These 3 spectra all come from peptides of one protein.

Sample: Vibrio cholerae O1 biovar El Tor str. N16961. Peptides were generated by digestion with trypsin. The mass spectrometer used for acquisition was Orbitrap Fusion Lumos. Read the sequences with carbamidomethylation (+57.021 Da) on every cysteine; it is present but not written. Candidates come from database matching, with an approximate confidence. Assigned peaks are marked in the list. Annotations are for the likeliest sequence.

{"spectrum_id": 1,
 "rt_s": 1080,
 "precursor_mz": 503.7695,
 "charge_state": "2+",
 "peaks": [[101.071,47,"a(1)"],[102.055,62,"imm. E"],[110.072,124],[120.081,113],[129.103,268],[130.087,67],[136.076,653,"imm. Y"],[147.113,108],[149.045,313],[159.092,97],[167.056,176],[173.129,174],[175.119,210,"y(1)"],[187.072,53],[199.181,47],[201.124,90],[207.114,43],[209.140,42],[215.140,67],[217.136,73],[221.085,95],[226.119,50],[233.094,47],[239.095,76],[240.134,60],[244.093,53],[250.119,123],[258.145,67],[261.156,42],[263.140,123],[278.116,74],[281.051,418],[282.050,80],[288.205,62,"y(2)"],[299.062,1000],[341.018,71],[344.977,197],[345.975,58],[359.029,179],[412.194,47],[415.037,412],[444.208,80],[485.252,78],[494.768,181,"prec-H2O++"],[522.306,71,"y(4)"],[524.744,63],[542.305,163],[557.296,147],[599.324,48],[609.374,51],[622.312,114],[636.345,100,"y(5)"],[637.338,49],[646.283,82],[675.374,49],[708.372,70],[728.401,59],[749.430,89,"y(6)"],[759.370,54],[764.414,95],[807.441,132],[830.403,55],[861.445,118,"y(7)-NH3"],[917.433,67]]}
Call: QELNAYLR, probability 0.99

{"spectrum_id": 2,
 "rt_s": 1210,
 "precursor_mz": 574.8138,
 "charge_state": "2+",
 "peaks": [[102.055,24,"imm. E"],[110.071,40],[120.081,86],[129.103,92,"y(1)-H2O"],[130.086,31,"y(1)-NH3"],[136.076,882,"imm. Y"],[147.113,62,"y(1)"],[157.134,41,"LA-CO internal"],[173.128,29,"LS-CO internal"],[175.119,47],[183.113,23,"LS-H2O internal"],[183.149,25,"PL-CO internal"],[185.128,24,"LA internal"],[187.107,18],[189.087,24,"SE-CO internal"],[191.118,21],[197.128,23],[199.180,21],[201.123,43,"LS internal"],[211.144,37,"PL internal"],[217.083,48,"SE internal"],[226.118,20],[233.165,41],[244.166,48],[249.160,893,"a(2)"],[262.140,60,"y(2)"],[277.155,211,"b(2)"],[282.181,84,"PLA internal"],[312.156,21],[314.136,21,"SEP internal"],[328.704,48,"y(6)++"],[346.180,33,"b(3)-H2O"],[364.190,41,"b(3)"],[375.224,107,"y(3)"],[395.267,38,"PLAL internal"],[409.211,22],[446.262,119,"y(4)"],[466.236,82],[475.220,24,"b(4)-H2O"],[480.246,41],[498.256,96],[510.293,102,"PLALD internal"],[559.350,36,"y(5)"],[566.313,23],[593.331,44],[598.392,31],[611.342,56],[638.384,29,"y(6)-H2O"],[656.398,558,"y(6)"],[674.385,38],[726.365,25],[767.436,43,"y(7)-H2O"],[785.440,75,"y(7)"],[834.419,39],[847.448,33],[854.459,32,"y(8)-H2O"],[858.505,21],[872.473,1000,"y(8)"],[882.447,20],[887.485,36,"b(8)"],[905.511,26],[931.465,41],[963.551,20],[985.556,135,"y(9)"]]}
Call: YLSEPLALDK, probability 0.99

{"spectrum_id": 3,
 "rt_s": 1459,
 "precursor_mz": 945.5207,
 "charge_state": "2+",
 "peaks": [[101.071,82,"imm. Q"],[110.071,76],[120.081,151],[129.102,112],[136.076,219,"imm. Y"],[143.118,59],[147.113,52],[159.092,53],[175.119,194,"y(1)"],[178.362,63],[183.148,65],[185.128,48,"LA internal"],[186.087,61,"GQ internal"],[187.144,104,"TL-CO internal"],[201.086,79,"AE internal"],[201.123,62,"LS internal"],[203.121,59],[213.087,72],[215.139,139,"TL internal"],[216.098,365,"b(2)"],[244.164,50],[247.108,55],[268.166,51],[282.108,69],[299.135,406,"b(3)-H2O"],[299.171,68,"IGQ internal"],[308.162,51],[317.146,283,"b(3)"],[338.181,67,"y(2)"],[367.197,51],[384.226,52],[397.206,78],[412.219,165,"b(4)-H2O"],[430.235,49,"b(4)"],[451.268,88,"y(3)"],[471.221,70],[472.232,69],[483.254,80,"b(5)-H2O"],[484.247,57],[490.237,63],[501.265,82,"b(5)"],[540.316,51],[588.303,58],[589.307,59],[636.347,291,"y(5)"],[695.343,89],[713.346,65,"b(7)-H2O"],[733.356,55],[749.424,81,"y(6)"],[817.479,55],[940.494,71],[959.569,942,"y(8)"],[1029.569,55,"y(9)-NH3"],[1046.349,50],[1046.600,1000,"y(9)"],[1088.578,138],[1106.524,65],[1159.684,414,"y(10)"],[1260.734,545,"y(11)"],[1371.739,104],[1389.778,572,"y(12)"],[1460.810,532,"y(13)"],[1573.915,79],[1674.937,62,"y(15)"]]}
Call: SQTLAETLSPLIGQLYR, probability 0.99

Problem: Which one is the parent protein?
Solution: Glyceraldehyde 3-phosphate dehydrogenase (VC_A0843, Q9KLA3).

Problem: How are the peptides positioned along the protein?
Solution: SQTLAETLSPLIGQLYR (44-60), YLSEPLALDK (91-100), QELNAYLR (422-429).

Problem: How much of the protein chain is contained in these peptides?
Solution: 35 of 509 residues covered (7%).